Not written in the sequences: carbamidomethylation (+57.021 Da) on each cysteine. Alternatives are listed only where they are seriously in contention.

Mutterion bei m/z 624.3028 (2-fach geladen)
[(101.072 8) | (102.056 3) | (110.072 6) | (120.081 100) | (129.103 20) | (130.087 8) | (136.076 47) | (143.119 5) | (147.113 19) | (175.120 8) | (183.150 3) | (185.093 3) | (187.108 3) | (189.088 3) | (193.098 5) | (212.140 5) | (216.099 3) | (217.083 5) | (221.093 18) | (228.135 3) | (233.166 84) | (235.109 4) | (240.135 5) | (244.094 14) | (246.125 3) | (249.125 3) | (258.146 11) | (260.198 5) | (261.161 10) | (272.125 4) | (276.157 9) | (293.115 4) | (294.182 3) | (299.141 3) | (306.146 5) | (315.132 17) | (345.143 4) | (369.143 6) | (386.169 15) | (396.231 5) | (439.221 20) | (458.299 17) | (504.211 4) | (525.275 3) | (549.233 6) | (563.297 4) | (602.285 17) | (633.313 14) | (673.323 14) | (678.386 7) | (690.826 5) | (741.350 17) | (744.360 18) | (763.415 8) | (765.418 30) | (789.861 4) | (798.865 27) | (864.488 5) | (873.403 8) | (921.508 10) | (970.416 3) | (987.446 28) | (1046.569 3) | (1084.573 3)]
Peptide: FINEAAYYEK
Est. probability: 0.99
Modified residues: none; Calculated monoisotopic mass: 1246.5870 Da; Share of listed intensity explained: 64%; Source protein: N-acyl-aromatic-L-amino acid amidohydrolase (carboxylate-forming) (ACY3, Q96HD9); Protein positions: 282-291; Taxon: Homo sapiens; Observed mass: 1246.591 Da; Order not fixed by the main ion series: F1-I2
Fragment matches:
* 102.06 = E immonium
* 120.08 = F immonium
* 129.10 = y1-H2O
* 130.09 = y1-NH3
* 136.08 = Y immonium
* 147.11 = y1
* 216.10 = internal NE-CO
* 228.14 = internal IN
* 233.17 = a2
* 235.11 = internal AY
* 244.09 = internal NE
* 258.15 = y2-H2O
* 261.16 = b2
* 272.13 = internal EAA
* 276.16 = y2
* 293.12 = internal YE
* 306.15 = internal AAY
* 315.13 = internal NEA
* 386.17 = internal NEAA
* 439.22 = y3
* 602.29 = y4
* 673.32 = y5
* 744.36 = y6
* 873.40 = y7
* 970.42 = y8-NH3
* 987.45 = y8

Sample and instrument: The biological material was derived from Homo sapiens. Conditions of this sample: clinical group: histologically normal; time: adult; material: liver; extract: basic reversed-phase peptide fractionation; method: basic reversed-phase fractionation, LTQ Orbitrap Velos; fraction: 05. The spectra were recorded with HCD fragmentation.